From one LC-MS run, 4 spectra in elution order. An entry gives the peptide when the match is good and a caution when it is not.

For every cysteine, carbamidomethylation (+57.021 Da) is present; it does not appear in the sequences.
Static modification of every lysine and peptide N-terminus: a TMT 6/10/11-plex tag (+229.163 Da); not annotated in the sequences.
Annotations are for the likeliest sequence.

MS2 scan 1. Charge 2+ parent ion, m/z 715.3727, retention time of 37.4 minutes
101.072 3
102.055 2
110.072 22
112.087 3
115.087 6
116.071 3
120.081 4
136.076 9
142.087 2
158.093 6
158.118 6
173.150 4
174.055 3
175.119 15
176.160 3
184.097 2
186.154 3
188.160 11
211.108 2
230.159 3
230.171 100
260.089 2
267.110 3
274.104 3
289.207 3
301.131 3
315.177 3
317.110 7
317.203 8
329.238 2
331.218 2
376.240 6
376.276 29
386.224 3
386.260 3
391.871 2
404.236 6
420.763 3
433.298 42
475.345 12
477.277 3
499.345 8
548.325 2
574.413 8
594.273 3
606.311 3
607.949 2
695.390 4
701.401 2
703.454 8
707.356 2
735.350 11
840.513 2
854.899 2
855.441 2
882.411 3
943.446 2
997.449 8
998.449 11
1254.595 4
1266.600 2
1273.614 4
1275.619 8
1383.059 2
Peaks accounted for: 230.171 -> cleaved tag, 433.298 -> y2, 376.276 -> y1, 735.350 -> b4, 317.203 -> b1, 997.449 -> b6, 376.240 -> a2, 404.236 -> b2, 695.390 -> y4, 120.081 -> Imm-F, 386.224 -> b2-H2O, 606.311 -> b3, 289.207 -> a1, 548.325 -> y3, 707.356 -> a4, 102.055 -> Imm-E
Candidates:
1. SSW[+15.9949]EFDGK, probability 0.90
Bond coverage: 7 of 7

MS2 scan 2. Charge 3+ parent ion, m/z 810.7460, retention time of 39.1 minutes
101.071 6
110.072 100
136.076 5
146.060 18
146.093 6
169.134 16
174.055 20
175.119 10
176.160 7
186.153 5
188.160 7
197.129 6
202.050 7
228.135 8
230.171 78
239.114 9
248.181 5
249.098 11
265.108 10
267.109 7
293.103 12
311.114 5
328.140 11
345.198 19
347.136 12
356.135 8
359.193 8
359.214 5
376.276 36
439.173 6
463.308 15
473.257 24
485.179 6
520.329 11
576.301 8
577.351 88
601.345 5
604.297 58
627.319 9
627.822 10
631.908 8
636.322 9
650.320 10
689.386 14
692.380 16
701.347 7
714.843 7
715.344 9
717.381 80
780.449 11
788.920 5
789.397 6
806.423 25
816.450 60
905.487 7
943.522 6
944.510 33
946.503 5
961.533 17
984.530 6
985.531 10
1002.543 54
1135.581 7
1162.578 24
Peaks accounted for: 110.072 -> Imm-H, 577.351 -> y4, 717.381 -> b4, 230.171 -> cleaved tag, 816.450 -> b5, 604.297 -> b3, 1002.543 -> y8, 376.276 -> y1, 944.510 -> b6, 806.423 -> y6, 1162.578 -> b7, 473.257 -> b2, 345.198 -> b1, 692.380 -> y5, 169.134 -> PV-CO internal, 463.308 -> y2, 689.386 -> a4, 347.136 -> QW[+31.9898] internal, 328.140 -> W[+31.9898]H-CO internal, 520.329 -> y3, 249.098 -> HE-H2O internal, 650.320 -> b8²⁺, 239.114 -> HE-CO internal, 715.344 -> b9²⁺+i, 356.135 -> W[+31.9898]H internal, 228.135 -> VQ internal, 576.301 -> a3, 905.487 -> y7, 267.109 -> HE internal, 714.843 -> b9²⁺, 485.179 -> W[+31.9898]HE internal, 984.530 -> y8-H2O, 789.397 -> y6-NH3, 101.071 -> Imm-Q, 197.129 -> PV internal
Candidates:
1. DQMLVQW[+31.9898]HEPVNDGGSK, probability 0.90
Bond coverage: 16 of 16

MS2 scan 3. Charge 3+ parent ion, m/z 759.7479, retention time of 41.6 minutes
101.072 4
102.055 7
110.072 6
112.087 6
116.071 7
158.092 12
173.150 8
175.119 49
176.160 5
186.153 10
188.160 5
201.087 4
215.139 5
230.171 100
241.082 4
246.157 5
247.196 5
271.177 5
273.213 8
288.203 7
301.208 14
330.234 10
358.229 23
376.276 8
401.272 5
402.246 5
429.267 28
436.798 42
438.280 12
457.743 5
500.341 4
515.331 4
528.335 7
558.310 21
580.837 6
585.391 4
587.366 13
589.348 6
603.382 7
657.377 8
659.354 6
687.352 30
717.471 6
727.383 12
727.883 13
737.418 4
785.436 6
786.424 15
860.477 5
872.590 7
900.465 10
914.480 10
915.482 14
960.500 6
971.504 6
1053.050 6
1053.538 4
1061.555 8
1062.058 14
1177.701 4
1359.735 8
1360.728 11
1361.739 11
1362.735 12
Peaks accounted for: 230.171 -> cleaved tag, 175.119 -> y1, 436.798 -> y5²⁺, 687.352 -> b4, 429.267 -> b2, 358.229 -> b1, 558.310 -> b3, 786.424 -> b5, 158.092 -> y1-NH3, 330.234 -> a1, 900.465 -> b6, 288.203 -> y2, 872.590 -> y5, 102.055 -> Imm-E, 580.837 -> y7-NH3²⁺, 960.500 -> y14²⁺, 589.348 -> y7²⁺, 659.354 -> a4, 971.504 -> b7, 112.087 -> Imm-R-NH3, 401.272 -> a2, 402.246 -> y3, 271.177 -> y2-NH3, 201.087 -> AE internal, 515.331 -> y4, 585.391 -> KLN internal, 1177.701 -> y7, 101.072 -> Imm-Q
Candidates:
1. QAEEVNAEW[+3.9949]DKLNLR, probability 0.90
Bond coverage: 13 of 14

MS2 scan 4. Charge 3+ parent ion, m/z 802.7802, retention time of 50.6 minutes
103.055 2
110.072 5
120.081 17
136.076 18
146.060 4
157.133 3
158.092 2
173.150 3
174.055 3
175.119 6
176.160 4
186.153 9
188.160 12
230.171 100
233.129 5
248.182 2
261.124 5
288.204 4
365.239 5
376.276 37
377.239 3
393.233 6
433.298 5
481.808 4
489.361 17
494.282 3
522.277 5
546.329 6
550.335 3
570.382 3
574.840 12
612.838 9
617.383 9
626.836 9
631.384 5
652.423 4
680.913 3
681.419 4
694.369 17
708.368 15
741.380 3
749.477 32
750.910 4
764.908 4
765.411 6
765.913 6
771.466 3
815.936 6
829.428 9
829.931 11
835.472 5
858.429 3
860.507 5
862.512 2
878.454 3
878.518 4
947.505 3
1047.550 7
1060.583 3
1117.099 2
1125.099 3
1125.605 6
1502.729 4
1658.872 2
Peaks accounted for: 230.171 -> cleaved tag, 376.276 -> y1, 749.477 -> y4, 136.076 -> Imm-Y, 489.361 -> y2, 120.081 -> Imm-F, 708.368 -> b7²⁺, 829.931 -> b9²⁺+i, 829.428 -> b9²⁺, 626.836 -> b6²⁺, 765.411 -> D[-18.0106]KFY internal, 393.233 -> b1, 365.239 -> a1, 860.507 -> y5-H2O, 522.277 -> b2, 652.423 -> y3, 764.908 -> b8²⁺, 878.518 -> y5, 494.282 -> a2
Candidates:
1. YEED[-18.0106]KFYLEPYLK, probability 0.75
2. YEE[-18.0106]DKFYLEPYLK, probability 0.10

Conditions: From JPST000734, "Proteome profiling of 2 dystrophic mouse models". Organism(s): Mus musculus. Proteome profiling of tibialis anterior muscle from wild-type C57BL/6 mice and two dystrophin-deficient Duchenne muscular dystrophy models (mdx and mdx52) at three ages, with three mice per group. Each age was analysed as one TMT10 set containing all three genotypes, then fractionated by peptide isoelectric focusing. The sample: strain: C57BL/6 background; material: tibialis anterior muscle; health: mixed: healthy and Duchenne muscular dystrophy models; time: 80 weeks of age; multiplexed genotypes: wild type, mdx, mdx52 (3 mice each); fraction: IEF fraction 45. The proteins had been digested by trypsin. Instrument used: Q Exactive. Fragmentation used: HCD.